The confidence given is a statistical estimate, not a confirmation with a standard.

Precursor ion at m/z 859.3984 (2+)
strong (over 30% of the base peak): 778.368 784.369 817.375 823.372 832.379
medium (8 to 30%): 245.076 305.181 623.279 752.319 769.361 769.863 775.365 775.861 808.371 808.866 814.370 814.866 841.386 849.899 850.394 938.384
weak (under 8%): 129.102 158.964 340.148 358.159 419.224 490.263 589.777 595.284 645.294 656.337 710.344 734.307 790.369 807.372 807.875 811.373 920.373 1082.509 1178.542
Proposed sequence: EDIQHEADK[Hex]ANGTK 0.90
Calculated monoisotopic mass: 1716.7802 Da
Error: +1.2 ppm
Intensity explained: 20%
Order not shown by the fragments: E1-D2, Q4-H5, A7-D8, G12-K14
Peak assignments:
y1-H2O: 129.102
b2: 245.076
y3: 305.181
b3-H2O: 340.148
b3: 358.159
y4: 419.224
y5: 490.263
a5: 595.284
b5: 623.279
b6-H2O: 734.307
b6: 752.319
precursor-H2O^2: 850.394
b8-H2O: 920.373
b8: 938.384

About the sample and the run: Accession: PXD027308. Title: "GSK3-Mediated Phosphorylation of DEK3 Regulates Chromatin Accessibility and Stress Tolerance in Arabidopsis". Sample from Arabidopsis thaliana. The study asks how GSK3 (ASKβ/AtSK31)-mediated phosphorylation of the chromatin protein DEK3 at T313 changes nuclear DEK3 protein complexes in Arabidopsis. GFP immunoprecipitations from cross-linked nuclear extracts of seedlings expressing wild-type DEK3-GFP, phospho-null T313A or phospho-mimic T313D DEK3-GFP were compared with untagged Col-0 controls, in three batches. The peptides result from digestion with trypsin. Instrument = Q Exactive; fragmentation = HCD.